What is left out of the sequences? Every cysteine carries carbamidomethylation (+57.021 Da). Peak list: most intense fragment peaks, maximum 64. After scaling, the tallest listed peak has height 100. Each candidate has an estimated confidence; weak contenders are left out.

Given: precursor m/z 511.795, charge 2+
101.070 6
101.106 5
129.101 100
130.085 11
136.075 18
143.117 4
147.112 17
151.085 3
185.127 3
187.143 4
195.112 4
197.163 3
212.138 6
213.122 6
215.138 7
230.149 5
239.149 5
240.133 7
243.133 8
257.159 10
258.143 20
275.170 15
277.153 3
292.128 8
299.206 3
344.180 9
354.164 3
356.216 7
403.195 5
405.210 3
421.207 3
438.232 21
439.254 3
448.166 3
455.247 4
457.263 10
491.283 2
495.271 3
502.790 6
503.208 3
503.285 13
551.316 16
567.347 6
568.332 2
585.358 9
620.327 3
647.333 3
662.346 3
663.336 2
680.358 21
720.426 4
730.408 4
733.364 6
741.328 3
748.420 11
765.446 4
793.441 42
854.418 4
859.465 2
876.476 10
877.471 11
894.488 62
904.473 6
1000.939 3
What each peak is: 147.112: y1, 275.170: y2, 438.232: y3, 551.316: y4, 680.358: y5, 793.441: y6, 894.488: y7, 230.149: b2, 585.358: b5, 748.420: b6, 876.476: b7, 129.101: y1-H2O, 130.085: y1-NH3, 257.159: y2-H2O, 258.143: y2-NH3, 421.207: y3-NH3, 662.346: y5-H2O, 663.336: y5-NH3, 212.138: b2-H2O, 213.122: b2-NH3, 455.247: b4-NH3, 567.347: b5-H2O, 568.332: b5-NH3, 730.408: b6-H2O, 101.106: a1, 720.426: a6, 502.790: p-H2O^2, 503.285: p-NH3^2, 187.143: internal TL-CO, 215.138: internal TL, 243.133: internal LE, 277.153: internal LY, 292.128: internal YQ, 344.180: internal TLE, 356.216: internal LEL, 405.210: internal LYQ, 457.263: internal TLEL, 101.070: imm. Q, 136.075: imm. Y
Candidate: KTLELYQK
Match confidence: 99%
Modified residues: none
Elemental formula: C47H79N11O14
Theoretical neutral mass: 1021.5808 Da
Bonds covered: 7 of 7
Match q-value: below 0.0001
Source protein: Alpha-2-macroglobulin domain protein (Fjoh_0415, A5FMW7)
Position in protein: 258-265
Neutral mass: 1021.575 Da

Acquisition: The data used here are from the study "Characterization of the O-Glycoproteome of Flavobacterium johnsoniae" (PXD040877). The sample material stems from Flavobacterium johnsoniae UW101. The sample: strain: UW101; material: soluble fraction; extract: SDS-PAGE gel bands, trypsin digest. Proteins were proteolysed with trypsin. Acquisition was done on Orbitrap Fusion Lumos.